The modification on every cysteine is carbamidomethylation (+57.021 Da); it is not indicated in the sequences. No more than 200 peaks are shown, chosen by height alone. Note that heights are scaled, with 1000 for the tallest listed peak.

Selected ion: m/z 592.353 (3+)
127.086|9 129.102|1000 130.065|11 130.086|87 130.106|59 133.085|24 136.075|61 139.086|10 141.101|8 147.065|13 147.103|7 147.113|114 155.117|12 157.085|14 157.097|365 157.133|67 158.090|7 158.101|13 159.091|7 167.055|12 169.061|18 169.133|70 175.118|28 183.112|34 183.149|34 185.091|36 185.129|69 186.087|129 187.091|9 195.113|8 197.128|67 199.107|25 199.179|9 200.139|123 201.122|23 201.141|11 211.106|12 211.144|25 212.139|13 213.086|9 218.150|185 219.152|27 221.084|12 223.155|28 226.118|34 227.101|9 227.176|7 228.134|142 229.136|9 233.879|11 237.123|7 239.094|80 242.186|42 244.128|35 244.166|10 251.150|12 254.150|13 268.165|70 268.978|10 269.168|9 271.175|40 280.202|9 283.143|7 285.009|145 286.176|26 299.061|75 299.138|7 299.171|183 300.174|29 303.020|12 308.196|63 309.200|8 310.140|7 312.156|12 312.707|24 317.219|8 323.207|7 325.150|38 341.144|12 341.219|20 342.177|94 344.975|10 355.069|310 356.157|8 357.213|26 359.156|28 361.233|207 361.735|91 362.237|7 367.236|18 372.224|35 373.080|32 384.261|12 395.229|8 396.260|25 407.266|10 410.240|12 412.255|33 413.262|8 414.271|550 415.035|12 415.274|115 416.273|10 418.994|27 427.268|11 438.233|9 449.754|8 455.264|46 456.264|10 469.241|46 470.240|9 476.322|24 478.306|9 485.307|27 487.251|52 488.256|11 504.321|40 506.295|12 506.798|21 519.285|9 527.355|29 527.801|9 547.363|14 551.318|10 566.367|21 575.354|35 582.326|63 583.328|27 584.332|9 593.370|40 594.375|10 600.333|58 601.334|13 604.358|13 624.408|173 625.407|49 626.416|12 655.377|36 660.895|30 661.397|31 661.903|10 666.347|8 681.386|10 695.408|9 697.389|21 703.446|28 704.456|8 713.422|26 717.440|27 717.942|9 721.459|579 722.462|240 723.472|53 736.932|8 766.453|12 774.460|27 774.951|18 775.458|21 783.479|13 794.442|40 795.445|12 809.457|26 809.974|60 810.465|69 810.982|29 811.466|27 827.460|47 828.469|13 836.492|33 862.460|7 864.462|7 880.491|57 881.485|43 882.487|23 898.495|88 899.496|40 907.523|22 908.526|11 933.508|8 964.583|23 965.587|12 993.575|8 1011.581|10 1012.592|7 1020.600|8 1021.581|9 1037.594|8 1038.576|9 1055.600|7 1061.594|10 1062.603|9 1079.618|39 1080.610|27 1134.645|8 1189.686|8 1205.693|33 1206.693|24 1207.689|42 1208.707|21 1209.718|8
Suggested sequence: [Carbamyl]-IANILKDKDPPIPVAK (confident, 99%)
Mods: carbamylation on the N-terminus; Theoretical neutral mass: 1774.0353 Da; Share of listed intensity explained: 68%; Bonds covered: 15 of 15; Source protein: Protein disulfide-isomerase A4 (PDIA4, P13667); Observed mass: 1774.037 Da; Residues whose order the peaks leave open: none
Matched peaks: 129.102 is a1; 130.086 is y1-NH3; 130.106 is a1 13C; 147.113 is y1; 157.097 is b1; 158.101 is b1 13C; 169.133 is internal PV-CO; 183.149 is internal PI-CO; 185.091 is internal DP-CO; 186.087 is internal AN; 187.091 is internal AN 13C; 195.113 is internal PP; 197.128 is internal PV; 199.179 is internal IL-CO; 200.139 is a2; 201.122 is y2-NH3; 201.141 is a2 13C; 211.144 is internal PI; 213.086 is internal DP; 218.150 is y2; 219.152 is y2 13C; 227.176 is internal IL; 228.134 is b2; 229.136 is b2 13C; 242.186 is internal LK; 244.128 is internal KD; 268.165 is internal PVA; 269.168 is internal PVA 13C; 299.171 is internal ANI; 300.174 is internal ANI 13C; 308.196 is internal PPI; 309.200 is internal PPI 13C; 310.140 is internal DPP; 312.707 is y6 2+; 317.219 is y3; 325.150 is b3-NH3; 341.219 is internal NIL; 342.177 is b3; 357.213 is internal LKD; 359.156 is internal DKD; 361.233 is y7 2+; 361.735 is y7 2+ 13C; 362.237 is y7 2+ 13C2; 372.224 is internal KDK; 396.260 is y4-H2O; 407.266 is internal PIPV; 412.255 is internal ANIL; 413.262 is internal ANIL 13C; 414.271 is y4; 415.274 is y4 13C; 416.273 is y4 13C2; 427.268 is a4; 438.233 is b4-NH3; 455.264 is b4; 456.264 is b4 13C; 478.306 is internal PIPVA; 485.307 is internal LKDK; 487.251 is internal KDKD; 488.256 is internal KDKD 13C; 504.321 is internal PPIPV; 519.285 is b9-NH3 2+; 527.355 is y5; 527.801 is b9 2+; 551.318 is b5-NH3; 575.354 is internal PPIPVA; 604.358 is y11 2+; 624.408 is y6; 625.407 is y6 13C; 626.416 is y6 13C2; 660.895 is y12 2+; 661.397 is y12 2+ 13C; 661.903 is y12 2+ 13C2; 681.386 is b12 2+; 717.440 is y13 2+; 717.942 is y13 2+ 13C; 721.459 is y7; 722.462 is y7 13C; 774.460 is y14 2+; 794.442 is b7-NH3; 795.445 is b7-NH3 13C; 809.974 is y15 2+; 836.492 is y8; 964.583 is y9; 965.587 is y9 13C; 1061.594 is y10-H2O; 1062.603 is y10-H2O 13C; 1079.618 is y10; 1189.686 is y11-H2O

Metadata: Origin (species): Homo sapiens. Enzyme: trypsin. How were the ions fragmented? By HCD.